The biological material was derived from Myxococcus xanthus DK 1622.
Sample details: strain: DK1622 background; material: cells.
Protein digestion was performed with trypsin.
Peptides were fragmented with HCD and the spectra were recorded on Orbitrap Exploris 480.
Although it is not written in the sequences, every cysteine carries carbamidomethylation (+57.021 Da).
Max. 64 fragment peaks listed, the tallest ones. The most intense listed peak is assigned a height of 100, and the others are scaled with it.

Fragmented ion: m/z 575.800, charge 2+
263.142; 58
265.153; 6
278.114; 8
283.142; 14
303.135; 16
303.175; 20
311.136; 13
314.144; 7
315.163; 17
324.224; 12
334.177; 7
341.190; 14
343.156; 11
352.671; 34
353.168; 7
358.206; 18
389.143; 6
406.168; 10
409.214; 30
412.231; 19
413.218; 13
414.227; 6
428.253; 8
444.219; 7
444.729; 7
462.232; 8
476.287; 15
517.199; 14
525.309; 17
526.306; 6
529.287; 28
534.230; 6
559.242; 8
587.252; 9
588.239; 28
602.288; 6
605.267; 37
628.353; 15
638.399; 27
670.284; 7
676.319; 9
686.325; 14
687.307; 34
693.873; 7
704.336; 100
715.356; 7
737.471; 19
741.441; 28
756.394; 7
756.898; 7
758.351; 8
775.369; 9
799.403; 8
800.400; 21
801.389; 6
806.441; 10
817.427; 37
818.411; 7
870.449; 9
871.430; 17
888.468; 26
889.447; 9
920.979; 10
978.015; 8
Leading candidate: QYNQAVIALM 99%
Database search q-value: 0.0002
Source protein: UTP--glucose-1-phosphate uridylyltransferase (galU, Q1DCE1)
Position in protein: 159-168
Cleavage: one end was not made by the enzyme
Order taken from the database: Q1-N3, L9-M10
Fragment assignments: 704.34 (b6), 263.14 (y2), 817.43 (b7), 605.27 (b5), 687.31 (b6-NH3), 588.24 (b5-NH3), 888.47 (b8), 800.40 (b7-NH3), 871.43 (b8-NH3), 686.33 (b6-H2O), 517.20 (b4-NH3), 406.17 (b3), 587.25 (b5-H2O), 870.45 (b8-H2O), 799.40 (b7-H2O), 278.11 (int. YN), 334.18 (y3), 314.14 (int. NQA), 534.23 (b4), 389.14 (b3-NH3)